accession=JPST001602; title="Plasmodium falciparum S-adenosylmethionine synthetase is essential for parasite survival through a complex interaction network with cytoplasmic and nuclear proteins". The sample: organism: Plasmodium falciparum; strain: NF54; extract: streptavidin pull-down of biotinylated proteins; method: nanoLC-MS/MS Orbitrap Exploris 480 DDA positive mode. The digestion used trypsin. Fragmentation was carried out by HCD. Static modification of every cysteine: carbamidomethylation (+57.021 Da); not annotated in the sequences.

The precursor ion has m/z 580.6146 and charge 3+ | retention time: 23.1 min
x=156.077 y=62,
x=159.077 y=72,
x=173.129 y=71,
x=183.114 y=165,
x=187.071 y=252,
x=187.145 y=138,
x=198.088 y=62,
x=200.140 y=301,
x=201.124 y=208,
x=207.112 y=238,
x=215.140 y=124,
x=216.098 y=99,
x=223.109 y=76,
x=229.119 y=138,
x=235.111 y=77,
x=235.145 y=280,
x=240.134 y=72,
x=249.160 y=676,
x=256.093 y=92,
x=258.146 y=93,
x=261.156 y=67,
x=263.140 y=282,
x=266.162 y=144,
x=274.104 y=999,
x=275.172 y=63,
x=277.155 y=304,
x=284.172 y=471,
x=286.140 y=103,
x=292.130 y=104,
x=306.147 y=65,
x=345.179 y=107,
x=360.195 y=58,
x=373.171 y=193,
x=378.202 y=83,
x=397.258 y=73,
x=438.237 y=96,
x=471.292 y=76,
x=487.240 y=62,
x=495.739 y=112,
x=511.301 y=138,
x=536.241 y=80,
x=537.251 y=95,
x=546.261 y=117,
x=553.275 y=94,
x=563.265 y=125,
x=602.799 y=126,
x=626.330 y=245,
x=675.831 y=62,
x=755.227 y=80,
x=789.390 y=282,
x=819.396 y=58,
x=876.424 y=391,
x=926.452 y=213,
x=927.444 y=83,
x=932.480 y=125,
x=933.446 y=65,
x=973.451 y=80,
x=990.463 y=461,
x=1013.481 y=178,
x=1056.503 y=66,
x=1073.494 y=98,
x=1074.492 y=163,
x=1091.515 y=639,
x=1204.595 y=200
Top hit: SGEVYLTNSYDNIHK
Confidence in the match: very high
Other contenders: -
PTMs: none | Calculated monoisotopic mass: 1738.8162 Da | Precursor mass error: +3.3 ppm | Explained intensity: 75% | Bonds covered: 11 of 14 | Measured neutral mass: 1738.822 Da | Residues the ladder does not order: S1-E3, H14-K15
Fragment ions: y2 = 284.172; y3 = 397.258; y4 = 511.301; y5 = 626.330; y6 = 789.390; y7 = 876.424; y8 = 990.463; y8++ = 495.739; y9 = 1091.515; y9++ = 546.261; y10 = 1204.595; y10++ = 602.799; b3 = 274.104; b4 = 373.171; b5 = 536.241; y2-H2O = 266.162; y8-NH3 = 973.451; y9-H2O = 1073.494; y9-NH3 = 1074.492; y9-H2O++ = 537.251; y11-NH3++ = 675.831; b3-H2O = 256.093; b9-H2O = 933.446; a4 = 345.179; GE-CO internal = 159.077; GE internal = 187.071; LT-CO internal = 187.145; TN-H2O internal = 198.088; EV-CO internal = 201.124; LT internal = 215.140; TN internal = 216.098; EV internal = 229.119; VY-CO internal = 235.145; YL-CO internal = 249.160; VY internal = 263.140; YL internal = 277.155; GEV internal = 286.140; YLT-H2O internal = 360.195; YLT internal = 378.202